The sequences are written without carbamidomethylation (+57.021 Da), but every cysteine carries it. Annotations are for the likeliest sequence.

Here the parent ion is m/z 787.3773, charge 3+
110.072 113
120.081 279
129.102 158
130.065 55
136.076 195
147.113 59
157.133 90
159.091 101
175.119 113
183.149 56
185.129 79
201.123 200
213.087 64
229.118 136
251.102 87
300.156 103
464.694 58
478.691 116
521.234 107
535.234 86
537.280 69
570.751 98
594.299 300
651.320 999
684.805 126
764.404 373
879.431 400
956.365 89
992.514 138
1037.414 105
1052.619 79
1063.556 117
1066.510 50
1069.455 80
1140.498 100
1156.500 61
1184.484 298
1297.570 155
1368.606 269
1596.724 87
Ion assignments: 651.320 y6, 879.431 y8, 764.404 y7, 594.299 y5, 1184.484 b11, 120.081 imm F, 1368.606 b13, 201.123 a2, 1297.570 b12, 992.514 y9, 229.118 b2, 684.805 b13(2+), 1063.556 y10, 110.072 imm H, 175.119 y1, 1037.414 b10, 300.156 ALD internal, 157.133 LA-CO internal, 1596.724 b15, 185.129 LA internal, 537.280 y4, 213.087 PD internal, 1066.510 y20(2+)
Potential peptides: {"S[Formyl]IPDGTEHGDFLALDLGGTNFR": "uncertain, 60%", "[Formyl]-SIPDGTEHGDFLALDLGGTNFR": "outside chance, 20%"}
Observed mass: 2359.110 Da

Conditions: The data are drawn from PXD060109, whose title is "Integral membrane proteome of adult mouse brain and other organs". The sample material stems from Mus musculus. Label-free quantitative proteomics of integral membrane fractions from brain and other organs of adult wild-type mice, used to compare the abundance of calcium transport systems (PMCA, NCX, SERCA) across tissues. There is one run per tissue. Conditions of this sample: genotype: wild type; material: heart; extract: integral membrane fraction (carbonate-extracted); time: adult. Proteins were subjected to digestion with trypsin.